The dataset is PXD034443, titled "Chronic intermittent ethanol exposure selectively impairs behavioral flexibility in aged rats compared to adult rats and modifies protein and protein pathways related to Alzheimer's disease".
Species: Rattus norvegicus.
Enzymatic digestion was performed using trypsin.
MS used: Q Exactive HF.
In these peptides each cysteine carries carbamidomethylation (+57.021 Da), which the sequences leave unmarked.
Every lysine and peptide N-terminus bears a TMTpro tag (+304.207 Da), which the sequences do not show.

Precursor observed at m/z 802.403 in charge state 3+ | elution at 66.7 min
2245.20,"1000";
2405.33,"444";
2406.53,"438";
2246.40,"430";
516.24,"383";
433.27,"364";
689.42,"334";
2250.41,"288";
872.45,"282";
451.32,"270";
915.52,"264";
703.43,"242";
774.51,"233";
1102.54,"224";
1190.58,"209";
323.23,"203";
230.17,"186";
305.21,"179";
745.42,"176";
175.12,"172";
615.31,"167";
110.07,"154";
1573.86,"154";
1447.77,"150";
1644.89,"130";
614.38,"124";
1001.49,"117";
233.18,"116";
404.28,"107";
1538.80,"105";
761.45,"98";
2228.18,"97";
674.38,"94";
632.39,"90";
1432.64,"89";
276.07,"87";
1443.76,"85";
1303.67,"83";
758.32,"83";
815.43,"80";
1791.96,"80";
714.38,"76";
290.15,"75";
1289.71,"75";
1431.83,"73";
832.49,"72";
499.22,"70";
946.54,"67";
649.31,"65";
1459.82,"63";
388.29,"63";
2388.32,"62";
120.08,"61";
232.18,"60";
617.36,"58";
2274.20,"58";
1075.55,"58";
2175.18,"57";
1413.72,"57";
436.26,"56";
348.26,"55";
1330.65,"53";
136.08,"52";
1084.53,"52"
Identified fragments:
  175.12 y1+
  290.15 y2+
  516.24 y4+
  615.31 y5+
  714.38 y6+
  815.43 y7+
  872.45 y8+
  1001.49 y9+
  1102.54 y10+
  1330.65 y12+
  433.27 b1+
  617.36 b3+
  674.38 b4+
  745.42 b5+
  915.52 b7+
  1075.55 b8+
  1190.58 b9+
  1303.67 b10+
  499.22 y4-NH3+
  1084.53 y10-H2O+
  305.21 tag ion
Top hit: QPSGAGLCDITEGTVVPEDR
Conf.: secure, 99%
Close rivals: -
Chemical formula: C94[13C]7H166N26[15N]2O37S
Intensity explained: 32%
Backbone bonds with an ion: 16 of 19
Protein's organism: Rattus norvegicus
Observed mass: 2404.187 Da